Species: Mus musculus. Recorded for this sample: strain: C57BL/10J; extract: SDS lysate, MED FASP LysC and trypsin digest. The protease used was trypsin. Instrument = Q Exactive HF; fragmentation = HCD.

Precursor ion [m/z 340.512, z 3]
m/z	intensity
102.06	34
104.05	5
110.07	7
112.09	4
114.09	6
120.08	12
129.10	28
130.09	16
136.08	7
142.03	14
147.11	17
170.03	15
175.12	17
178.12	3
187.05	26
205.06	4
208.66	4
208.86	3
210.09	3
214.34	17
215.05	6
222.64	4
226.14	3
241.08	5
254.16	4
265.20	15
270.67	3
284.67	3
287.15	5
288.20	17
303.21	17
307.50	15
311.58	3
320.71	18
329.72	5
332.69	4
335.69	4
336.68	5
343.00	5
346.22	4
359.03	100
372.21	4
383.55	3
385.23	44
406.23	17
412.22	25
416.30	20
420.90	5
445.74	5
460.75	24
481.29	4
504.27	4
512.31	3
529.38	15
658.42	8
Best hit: ECEEIIRK
Confidence: confident, 99%
Other contenders: nothing close
Theoretical neutral mass: 1018.5117 Da
From protein: Fibrinogen beta chain (Fgb, Q8K0E8)
Protein positions: 230-237
Precursor neutral mass: 1018.514 Da
Order not fixed by the main ion series: C2-E3
Annotation:
102.06	34	a1
104.05	5	unassigned
110.07	7	unassigned
112.09	4	immonium R-17
114.09	6	unassigned
120.08	12	unassigned
129.10	28	y1-18
130.09	16	y1-17
136.08	7	unassigned
142.03	14	unassigned
147.11	17	y1
170.03	15	unassigned
175.12	17	unassigned
178.12	3	unassigned
187.05	26	unassigned
205.06	4	a2
208.66	4	y3^2+
208.86	3	unassigned
210.09	3	unassigned
214.34	17	unassigned
215.05	6	b2-18
222.64	4	unassigned
226.14	3	unassigned
241.08	5	unassigned
254.16	4	unassigned
265.20	15	y4^2+
270.67	3	unassigned
284.67	3	unassigned
287.15	5	unassigned
288.20	17	unassigned
303.21	17	y2
307.50	15	unassigned
311.58	3	unassigned
320.71	18	y5-18^2+
329.72	5	y5^2+
332.69	4	unassigned
335.69	4	unassigned
336.68	5	unassigned
343.00	5	unassigned
346.22	4	unassigned
359.03	100	unassigned
372.21	4	unassigned
383.55	3	unassigned
385.23	44	y6-18^2+
406.23	17	unassigned
412.22	25	unassigned
416.30	20	y3
420.90	5	unassigned
445.74	5	y7^2+
460.75	24	unassigned
481.29	4	unassigned
504.27	4	unassigned
512.31	3	unassigned
529.38	15	y4
658.42	8	y5